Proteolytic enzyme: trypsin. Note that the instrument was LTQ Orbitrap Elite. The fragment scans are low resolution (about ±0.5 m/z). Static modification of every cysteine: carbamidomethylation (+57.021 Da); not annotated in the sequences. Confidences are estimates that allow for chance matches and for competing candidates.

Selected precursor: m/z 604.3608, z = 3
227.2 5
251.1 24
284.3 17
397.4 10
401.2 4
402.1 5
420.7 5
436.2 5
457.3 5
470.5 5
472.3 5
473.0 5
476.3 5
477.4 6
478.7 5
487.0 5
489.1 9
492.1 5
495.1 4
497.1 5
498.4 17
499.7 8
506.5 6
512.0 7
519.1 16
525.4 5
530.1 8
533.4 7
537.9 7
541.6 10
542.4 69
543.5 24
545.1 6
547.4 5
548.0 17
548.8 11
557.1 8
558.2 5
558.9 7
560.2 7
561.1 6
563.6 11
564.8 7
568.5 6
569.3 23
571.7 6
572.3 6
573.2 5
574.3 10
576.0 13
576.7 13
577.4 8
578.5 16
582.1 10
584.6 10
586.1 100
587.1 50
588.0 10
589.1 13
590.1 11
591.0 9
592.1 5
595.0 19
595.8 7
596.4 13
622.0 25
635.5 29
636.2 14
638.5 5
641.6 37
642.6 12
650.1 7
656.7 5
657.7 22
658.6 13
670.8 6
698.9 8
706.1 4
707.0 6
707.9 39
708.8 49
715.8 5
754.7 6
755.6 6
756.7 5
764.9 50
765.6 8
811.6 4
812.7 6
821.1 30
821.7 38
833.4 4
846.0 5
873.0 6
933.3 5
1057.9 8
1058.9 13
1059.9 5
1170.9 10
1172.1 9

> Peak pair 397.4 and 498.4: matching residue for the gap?
Taking the difference yields 101.0, in agreement with threonine (T), residue mass 101.0.

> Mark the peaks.
mz,ion
542.4,y5
641.6,y6 +V
811.6,y8 +GI
578.5,y11(2+) +DTK
622.0,y12(2+) +S
657.7,y13(2+) +A
707.9,y14(2+) +T
764.9,y15(2+) +I
821.1,y16(2+) +L
548.0,y16(3+)
284.3,b3 +GIL
397.4,b4 +I
498.4,b5 +T
586.1,b12(2+)
635.5,b13(2+) +V
698.9,y14-H2O(2+)
569.3,b6 or y11-H2O(2+)
543.5,y5 isotope
642.6,y6 isotope

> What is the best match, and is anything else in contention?
1. GILITASDTKGIVPAVQK (prob. 0.99)